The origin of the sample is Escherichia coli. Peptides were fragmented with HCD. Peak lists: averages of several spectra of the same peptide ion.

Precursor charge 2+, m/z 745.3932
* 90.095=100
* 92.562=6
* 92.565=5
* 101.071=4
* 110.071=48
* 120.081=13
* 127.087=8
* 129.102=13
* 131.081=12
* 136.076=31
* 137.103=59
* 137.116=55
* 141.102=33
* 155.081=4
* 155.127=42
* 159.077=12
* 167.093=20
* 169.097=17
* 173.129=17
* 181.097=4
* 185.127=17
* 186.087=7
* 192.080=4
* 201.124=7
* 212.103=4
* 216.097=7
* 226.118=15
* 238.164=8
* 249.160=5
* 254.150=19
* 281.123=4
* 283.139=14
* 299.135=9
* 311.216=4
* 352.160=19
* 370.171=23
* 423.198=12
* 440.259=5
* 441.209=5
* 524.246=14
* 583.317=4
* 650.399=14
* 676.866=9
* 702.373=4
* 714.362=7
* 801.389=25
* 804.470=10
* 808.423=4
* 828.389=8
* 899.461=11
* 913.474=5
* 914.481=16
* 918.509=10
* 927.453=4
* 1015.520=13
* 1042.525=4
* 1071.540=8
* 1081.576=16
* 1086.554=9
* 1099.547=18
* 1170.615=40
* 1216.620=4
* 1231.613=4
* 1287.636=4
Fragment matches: 1042.525 (b12-H2O); 101.071 (Q immonium)
Rank 1: A[+42.0470]GGGSATLSMGQAAAR[+42.0470]
Reliability: possible
Alternative assignments: none found